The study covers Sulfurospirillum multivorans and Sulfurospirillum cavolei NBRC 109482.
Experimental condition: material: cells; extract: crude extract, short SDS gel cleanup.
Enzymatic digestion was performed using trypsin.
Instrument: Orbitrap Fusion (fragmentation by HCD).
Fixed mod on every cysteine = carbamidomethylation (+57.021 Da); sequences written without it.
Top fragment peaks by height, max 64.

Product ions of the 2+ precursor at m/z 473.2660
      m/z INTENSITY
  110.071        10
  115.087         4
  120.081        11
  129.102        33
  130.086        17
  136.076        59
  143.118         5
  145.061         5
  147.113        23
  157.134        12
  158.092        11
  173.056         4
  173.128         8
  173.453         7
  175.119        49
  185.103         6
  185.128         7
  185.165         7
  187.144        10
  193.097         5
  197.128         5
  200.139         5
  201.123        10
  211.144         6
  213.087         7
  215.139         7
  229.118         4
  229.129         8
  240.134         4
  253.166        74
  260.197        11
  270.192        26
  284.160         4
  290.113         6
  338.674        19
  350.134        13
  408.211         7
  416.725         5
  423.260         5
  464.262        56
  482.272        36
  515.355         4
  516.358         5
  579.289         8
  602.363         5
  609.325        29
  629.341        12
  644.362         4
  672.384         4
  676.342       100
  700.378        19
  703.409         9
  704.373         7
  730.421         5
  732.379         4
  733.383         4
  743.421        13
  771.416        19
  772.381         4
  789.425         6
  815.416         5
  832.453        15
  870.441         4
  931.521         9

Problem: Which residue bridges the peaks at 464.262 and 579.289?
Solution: Measured gap 115.027 versus residue mass 115.027: a match to aspartate (D).

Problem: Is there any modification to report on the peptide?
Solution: Nope.

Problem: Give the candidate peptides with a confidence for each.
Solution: LRPDFAAR, probability 0.99

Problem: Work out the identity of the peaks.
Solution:
ion	m/z
F immonium	120.08
y1-NH3	158.09
y1	175.12
PD internal	213.09
y2-NH3	229.13
b2-NH3	253.17
b2	270.19
y6++	338.67
y7-NH3++	408.21
y7++	416.73
y4	464.26
b4	482.27
y5	579.29
b5	629.34
a6	672.38
y6	676.34
b6	700.38
a7	743.42
b7	771.42
y7-NH3	815.42

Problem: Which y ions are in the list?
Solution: y1, y4, y5, y6 and y7.

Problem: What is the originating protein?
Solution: Nicotinate phosphoribosyltransferase (CFH80_05880, A0A2D3W8M5, Sulfurospirillum cavolei), residues 124 to 131 (other genes whose proteins hold it: 1).

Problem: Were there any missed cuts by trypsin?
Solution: No site was missed.

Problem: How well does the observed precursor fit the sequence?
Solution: Calculated m/z 473.2669 implies an error of -1.9 ppm.